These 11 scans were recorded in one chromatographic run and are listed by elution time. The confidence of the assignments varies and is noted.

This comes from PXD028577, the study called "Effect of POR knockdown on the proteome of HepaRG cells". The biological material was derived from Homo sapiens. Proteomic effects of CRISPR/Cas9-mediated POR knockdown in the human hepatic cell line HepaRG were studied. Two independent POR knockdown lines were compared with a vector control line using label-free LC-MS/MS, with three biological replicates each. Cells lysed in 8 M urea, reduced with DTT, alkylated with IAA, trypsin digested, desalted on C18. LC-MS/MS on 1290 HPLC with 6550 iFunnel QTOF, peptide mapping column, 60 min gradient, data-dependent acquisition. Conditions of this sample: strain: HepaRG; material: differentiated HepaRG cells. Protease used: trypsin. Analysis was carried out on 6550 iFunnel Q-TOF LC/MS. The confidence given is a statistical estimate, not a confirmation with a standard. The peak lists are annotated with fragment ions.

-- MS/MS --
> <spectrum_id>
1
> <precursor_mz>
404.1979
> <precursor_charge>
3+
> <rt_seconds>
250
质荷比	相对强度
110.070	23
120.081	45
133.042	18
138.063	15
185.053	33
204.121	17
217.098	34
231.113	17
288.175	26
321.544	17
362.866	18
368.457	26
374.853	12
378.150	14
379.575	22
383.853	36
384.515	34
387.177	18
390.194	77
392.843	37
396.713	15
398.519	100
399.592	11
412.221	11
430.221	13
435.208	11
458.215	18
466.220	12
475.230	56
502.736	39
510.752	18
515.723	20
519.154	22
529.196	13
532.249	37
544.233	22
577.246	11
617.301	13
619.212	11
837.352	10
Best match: no peptide assigned

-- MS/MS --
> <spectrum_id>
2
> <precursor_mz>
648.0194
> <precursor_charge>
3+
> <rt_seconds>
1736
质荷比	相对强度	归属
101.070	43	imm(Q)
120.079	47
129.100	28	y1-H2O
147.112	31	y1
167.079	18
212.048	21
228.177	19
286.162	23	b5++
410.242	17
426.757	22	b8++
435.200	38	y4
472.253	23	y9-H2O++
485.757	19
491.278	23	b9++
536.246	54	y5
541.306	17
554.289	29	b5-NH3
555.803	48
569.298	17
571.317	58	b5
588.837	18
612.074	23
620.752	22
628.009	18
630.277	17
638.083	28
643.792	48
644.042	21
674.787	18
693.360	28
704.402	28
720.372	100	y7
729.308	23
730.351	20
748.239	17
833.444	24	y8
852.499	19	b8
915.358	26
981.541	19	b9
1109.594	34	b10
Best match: KGDVK[+43.0058]PLAEQIAITAGC[+57.0215]K [0.35]

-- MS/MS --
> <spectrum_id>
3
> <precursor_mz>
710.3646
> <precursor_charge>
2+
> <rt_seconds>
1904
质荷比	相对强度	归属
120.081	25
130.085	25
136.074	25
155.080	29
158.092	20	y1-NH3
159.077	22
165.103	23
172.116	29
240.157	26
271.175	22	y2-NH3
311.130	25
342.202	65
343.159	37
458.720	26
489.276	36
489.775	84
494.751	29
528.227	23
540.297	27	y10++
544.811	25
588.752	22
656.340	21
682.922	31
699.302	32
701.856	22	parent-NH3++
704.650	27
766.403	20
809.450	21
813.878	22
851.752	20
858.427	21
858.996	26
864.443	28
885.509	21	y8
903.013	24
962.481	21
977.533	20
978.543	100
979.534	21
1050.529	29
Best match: GN[-17.0265]WGHLDQVAALR [0.25]

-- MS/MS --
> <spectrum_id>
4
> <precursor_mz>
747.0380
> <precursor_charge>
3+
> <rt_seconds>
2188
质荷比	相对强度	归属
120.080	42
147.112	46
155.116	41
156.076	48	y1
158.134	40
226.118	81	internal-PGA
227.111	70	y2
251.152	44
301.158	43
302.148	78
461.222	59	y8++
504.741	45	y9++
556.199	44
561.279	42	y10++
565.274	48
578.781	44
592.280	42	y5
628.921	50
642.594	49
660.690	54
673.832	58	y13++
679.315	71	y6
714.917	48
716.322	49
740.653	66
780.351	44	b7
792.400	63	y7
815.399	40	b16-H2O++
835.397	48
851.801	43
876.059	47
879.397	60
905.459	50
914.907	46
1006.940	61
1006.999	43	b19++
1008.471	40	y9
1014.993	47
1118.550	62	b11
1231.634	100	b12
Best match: AVEHLDDLPGALSELSDLHAH [0.99]

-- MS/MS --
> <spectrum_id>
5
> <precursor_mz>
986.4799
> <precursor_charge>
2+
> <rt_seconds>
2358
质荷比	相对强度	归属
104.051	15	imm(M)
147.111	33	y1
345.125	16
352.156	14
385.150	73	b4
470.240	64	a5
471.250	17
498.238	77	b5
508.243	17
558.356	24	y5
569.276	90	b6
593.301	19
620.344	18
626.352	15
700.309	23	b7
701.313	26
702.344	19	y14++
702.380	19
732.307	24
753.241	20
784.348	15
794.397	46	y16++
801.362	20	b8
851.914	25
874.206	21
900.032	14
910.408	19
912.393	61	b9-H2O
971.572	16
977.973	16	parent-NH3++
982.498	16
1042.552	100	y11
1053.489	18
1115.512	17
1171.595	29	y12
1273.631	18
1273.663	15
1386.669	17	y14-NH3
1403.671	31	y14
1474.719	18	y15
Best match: C[+39.9949]IGAIAMTEPGAGSDLQGIK [0.35]

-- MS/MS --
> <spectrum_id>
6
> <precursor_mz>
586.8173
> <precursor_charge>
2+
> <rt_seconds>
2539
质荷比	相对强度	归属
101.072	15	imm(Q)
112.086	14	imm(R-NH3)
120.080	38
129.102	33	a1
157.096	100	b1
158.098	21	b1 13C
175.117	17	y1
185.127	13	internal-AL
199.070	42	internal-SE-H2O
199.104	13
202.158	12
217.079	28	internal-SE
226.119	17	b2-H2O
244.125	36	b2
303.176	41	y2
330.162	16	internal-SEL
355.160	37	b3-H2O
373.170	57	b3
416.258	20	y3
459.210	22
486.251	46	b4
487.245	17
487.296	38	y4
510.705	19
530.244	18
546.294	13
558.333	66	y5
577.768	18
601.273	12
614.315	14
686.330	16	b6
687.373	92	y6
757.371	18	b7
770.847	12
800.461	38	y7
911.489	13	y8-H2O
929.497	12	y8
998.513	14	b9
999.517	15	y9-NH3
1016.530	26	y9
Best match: [+43.0058]-LSELEAALQR [0.90]

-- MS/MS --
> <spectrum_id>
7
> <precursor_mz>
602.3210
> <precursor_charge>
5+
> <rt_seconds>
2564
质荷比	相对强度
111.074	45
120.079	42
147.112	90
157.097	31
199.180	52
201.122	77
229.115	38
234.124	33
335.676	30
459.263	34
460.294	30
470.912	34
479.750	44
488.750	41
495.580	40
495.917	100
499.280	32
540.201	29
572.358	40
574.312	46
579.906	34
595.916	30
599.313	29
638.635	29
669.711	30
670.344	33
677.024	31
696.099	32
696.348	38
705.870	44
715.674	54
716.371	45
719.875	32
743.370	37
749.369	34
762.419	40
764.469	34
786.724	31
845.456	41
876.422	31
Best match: none found

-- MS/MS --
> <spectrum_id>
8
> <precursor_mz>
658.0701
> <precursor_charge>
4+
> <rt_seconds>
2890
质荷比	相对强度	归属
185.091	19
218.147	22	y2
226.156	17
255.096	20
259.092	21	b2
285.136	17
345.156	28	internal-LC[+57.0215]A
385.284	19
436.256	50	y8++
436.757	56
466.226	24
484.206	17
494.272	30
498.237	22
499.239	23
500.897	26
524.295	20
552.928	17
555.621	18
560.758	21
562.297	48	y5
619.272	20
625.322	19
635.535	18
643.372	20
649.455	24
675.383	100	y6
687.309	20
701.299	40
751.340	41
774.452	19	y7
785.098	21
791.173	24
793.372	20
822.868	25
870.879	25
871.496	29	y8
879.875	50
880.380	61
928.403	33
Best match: EEPWVDPNSPVLLEDPVLC[+57.0215]ALAK with a potassium ion in place of a proton (+37.956 Da) (unlocalised) [0.40]

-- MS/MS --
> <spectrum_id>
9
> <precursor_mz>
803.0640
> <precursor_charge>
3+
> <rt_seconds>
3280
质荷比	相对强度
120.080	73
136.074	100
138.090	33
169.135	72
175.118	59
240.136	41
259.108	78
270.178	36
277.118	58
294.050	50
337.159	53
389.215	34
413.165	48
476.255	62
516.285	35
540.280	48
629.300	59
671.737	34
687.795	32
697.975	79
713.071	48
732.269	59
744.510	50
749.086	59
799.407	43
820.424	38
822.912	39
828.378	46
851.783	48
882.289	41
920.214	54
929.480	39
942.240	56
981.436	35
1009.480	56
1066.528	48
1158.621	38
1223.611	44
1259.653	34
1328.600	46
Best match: none found

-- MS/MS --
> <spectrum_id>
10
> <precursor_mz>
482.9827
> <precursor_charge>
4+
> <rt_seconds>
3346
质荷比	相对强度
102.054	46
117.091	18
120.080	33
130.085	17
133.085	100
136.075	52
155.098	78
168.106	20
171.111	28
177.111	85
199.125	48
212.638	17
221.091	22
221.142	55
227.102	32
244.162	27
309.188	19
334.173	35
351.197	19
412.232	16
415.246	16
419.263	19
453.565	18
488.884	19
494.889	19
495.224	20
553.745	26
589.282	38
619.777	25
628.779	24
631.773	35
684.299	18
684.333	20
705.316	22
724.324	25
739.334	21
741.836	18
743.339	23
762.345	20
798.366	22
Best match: none found

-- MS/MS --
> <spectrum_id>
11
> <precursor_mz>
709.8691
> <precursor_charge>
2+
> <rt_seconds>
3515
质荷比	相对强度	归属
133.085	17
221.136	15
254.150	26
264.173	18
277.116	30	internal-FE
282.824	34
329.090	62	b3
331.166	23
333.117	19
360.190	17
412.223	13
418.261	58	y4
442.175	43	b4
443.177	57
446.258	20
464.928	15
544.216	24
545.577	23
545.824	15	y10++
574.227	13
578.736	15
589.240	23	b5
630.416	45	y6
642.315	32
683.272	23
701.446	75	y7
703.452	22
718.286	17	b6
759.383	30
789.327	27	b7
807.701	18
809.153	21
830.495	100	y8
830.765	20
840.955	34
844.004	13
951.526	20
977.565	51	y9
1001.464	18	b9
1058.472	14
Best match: C[+57.0215]AN[-17.0265]LFEALVGTLK [0.75]